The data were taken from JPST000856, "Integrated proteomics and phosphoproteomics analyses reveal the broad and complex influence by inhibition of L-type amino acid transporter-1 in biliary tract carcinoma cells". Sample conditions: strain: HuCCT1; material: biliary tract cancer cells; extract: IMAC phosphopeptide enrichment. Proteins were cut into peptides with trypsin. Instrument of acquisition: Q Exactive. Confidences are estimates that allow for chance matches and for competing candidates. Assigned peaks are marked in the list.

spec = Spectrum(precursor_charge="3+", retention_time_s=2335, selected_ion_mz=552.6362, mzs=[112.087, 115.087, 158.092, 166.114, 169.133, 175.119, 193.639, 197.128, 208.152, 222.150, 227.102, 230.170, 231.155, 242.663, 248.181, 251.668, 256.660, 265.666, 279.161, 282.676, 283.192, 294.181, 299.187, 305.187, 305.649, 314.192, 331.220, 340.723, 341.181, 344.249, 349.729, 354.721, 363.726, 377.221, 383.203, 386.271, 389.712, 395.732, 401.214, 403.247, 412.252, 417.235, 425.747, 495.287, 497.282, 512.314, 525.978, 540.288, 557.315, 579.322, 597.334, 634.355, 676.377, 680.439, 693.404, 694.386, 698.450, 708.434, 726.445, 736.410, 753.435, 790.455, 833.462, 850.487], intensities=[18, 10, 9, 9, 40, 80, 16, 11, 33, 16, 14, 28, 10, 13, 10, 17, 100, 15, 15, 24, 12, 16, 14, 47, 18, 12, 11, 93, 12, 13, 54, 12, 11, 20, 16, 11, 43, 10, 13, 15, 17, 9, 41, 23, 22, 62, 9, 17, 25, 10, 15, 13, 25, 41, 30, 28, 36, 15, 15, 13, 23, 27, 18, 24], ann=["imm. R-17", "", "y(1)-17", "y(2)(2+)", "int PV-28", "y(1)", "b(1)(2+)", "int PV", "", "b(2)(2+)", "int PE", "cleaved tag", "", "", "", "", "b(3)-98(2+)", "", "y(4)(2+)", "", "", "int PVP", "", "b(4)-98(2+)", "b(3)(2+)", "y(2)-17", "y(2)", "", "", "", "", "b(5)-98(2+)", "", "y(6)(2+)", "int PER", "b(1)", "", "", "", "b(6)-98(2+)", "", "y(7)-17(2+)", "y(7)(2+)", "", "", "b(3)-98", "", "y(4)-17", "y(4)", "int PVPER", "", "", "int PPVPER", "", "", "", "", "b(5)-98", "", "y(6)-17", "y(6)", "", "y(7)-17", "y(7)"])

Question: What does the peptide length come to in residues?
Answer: Number of residues: 12.

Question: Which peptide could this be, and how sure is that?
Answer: [+229.1629]-RGS[+79.9663]PVPPVPERR
Certainty: 0.99